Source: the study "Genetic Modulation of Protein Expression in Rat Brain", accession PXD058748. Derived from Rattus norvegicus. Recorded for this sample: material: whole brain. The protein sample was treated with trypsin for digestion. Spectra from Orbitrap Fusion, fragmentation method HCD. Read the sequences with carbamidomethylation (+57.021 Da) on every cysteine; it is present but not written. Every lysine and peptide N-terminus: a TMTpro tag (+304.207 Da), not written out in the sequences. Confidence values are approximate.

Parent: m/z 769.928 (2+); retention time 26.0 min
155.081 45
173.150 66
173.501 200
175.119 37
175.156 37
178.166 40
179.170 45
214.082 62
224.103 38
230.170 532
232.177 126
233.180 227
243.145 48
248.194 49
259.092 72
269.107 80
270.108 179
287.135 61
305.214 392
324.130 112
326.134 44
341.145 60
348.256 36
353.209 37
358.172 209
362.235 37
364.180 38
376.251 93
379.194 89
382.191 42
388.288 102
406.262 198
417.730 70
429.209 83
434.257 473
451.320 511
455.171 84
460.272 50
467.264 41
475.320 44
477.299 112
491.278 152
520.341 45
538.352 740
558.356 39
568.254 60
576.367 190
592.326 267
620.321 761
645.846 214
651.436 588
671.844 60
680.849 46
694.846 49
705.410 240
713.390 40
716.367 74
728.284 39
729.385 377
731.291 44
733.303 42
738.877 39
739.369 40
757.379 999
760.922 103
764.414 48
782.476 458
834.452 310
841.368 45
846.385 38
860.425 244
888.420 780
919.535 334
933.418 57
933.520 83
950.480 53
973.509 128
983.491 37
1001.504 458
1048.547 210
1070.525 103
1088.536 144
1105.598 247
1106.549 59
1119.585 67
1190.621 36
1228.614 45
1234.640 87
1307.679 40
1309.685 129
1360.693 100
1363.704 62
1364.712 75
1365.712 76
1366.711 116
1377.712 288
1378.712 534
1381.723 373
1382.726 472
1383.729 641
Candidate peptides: {"EGEHMLSK": "99%"}
Mods: only the fixed ones
Chemical formula: C54[13C]14H113N13[15N]4O20S
Matched intensity: 53%
From protein: Synaptojanin-1 (Synj1, Q62910)
Measured neutral mass: 1537.841 Da
Order taken from the database: none
Fragment ions:
269.107,internal HM
305.214,whole tag
324.130,internal GEH
379.194,b4^2+
382.191,internal HML
406.262,a1
434.257,b1
451.320,y1
455.171,internal GEHM
460.272,y5^2+
491.278,b2
520.341,y2-18
538.352,y2
592.326,a3
620.321,b3
651.436,y3
729.385,a4
739.369,b4-18
757.379,b4
760.922,precursor-18^2+
782.476,y4
860.425,a5
888.420,b5
919.535,y5
973.509,a6
983.491,b6-18
1001.504,b6
1070.525,b7-18
1088.536,b7
1105.598,y7